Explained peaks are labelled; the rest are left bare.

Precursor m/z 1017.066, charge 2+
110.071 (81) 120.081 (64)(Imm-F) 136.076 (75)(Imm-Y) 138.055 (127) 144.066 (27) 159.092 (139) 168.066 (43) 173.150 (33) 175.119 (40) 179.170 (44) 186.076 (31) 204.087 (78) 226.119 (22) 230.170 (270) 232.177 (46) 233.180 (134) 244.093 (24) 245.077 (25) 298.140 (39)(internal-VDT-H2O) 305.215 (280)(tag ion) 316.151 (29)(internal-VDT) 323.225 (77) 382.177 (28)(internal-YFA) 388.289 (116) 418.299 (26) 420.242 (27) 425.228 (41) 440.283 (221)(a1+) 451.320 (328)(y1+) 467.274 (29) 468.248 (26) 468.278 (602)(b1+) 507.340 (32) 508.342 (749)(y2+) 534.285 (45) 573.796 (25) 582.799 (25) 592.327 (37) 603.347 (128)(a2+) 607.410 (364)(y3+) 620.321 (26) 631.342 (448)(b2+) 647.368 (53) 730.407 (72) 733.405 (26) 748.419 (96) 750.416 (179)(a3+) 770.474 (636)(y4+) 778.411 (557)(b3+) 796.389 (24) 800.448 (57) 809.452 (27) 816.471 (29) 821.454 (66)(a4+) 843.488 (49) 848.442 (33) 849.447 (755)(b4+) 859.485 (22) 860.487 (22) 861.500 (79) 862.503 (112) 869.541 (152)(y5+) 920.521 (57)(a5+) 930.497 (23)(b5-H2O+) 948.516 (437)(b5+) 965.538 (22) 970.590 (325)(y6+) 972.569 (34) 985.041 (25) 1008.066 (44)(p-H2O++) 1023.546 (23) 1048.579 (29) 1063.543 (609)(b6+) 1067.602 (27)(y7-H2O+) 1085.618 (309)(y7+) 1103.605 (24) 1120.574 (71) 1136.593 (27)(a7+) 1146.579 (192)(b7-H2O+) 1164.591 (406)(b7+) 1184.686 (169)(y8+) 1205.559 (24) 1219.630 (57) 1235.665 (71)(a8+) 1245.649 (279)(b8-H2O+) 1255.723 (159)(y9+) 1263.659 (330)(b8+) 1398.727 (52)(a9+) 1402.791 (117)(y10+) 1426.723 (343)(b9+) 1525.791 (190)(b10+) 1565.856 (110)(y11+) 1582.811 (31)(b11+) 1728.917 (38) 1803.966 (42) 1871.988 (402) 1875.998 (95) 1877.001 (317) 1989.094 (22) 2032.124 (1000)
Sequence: [TMTpro]-YYFAVDTVYVGK[TMTpro] 99%
Theoretical neutral mass: 2032.1167 Da
Matched intensity: 68%
Protein: Protein YIF1B (Yif1b, Q6PEC3)
Residues: 108-119
Species: Rattus norvegicus
Measured neutral mass: 2032.117 Da
Residues the ladder does not order: none

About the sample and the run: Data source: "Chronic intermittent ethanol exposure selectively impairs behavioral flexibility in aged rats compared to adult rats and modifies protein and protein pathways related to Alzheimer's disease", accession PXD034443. This sample is of Rattus norvegicus origin. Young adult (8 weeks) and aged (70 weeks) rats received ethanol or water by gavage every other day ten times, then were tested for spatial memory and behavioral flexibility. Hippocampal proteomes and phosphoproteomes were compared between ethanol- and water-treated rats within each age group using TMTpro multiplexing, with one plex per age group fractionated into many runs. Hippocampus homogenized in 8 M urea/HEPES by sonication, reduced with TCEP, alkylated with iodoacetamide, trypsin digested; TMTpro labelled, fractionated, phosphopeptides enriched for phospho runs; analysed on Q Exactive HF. Experimental condition: material: hippocampus; time: young adult (8 weeks old at start); tmt mix: ethanol gavage and water gavage rats; fraction: 13. Proteins were cut into peptides with trypsin. What were the spectra measured on? Q Exactive HF.